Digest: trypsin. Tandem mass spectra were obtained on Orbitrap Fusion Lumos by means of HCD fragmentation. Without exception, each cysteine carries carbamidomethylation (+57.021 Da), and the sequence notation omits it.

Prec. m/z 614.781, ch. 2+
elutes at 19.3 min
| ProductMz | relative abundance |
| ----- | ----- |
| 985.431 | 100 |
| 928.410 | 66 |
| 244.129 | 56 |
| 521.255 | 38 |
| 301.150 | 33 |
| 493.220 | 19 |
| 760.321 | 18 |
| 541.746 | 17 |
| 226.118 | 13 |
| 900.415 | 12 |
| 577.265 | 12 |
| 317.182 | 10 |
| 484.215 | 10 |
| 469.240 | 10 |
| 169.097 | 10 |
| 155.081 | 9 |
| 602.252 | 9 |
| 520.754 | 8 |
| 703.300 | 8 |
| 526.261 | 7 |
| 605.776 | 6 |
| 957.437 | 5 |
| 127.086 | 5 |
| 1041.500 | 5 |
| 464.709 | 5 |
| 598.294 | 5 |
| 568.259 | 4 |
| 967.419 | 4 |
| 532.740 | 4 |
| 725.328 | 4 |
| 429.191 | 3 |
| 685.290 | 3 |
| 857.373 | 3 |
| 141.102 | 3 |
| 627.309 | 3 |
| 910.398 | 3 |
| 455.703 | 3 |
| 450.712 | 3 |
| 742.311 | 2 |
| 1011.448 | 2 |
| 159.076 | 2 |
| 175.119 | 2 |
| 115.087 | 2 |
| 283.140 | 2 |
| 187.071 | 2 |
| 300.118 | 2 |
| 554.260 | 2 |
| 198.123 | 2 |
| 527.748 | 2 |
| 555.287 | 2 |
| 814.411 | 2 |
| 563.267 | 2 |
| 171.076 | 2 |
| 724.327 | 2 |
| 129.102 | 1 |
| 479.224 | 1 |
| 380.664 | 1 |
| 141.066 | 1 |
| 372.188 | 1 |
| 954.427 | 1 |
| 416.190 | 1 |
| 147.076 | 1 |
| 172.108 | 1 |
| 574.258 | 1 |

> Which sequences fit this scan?
SGDRGETGPAGPAG [near certain]

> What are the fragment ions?
int GP-CO 127.086
int TG-H2O 141.066
int PA-CO 141.102
y2 147.076
int GP 155.081
int TG 159.076
int PA 169.097
int GE 187.071
y3-H2O 226.118
y3 244.129
y4-H2O 283.140
y4 301.150
y5 372.188
b8 2+ 380.664
b4 416.190
b9 2+ 429.191
b10-H2O 2+ 455.703
b10 2+ 464.709
y6 469.240
b11-H2O 2+ 484.215
b11 2+ 493.220
y7 526.261
b12-H2O 2+ 532.740
b12 2+ 541.746
b13-H2O 2+ 568.259
a6 574.258
b13 2+ 577.265
b6 602.252
precursor-H2O 2+ 605.776
y8 627.309
b7-H2O 685.290
b7 703.300
b8-H2O 742.311
b8 760.321
b9 857.373
a10 900.415
b10-H2O 910.398
b10 928.410
a11 957.437
b11-H2O 967.419
b11 985.431

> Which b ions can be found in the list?
b4, b6, b7, b8, b9, b10, b11, b12 and b13.

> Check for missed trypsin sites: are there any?
The sequence shows 1: after R4.